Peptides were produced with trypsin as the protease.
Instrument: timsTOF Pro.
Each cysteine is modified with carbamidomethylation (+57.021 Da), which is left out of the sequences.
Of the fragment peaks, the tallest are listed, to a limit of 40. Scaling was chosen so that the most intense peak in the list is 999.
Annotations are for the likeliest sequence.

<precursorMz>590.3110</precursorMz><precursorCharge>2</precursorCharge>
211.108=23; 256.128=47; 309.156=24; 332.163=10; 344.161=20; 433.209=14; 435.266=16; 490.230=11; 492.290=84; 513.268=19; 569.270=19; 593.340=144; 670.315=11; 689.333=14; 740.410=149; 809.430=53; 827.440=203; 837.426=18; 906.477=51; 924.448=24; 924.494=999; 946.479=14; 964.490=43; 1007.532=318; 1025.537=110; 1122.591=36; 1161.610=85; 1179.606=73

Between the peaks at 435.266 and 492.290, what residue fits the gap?
Subtraction gives 57.024, which matches the residue mass of glycine (G) (57.021).

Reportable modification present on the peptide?
No reportable modification.

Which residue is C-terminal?
That is arginine (R).

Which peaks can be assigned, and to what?
256.128  b_3
433.209  int(TPSF)
435.266  y_3
490.230  int(PSFTG)
492.290  y_4
513.268  y_9^2
569.270  b_6-H2O
593.340  y_5
670.315  b_7-H2O
740.410  y_6
809.430  y_7-H2O
827.440  y_7
906.477  y_8-H2O
924.494  y_8
1007.532  y_9-H2O
1025.537  y_9
1122.591  y_10
1179.606  precursor

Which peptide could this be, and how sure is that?
GPTPSFTGFIR
Conf.: high, 99%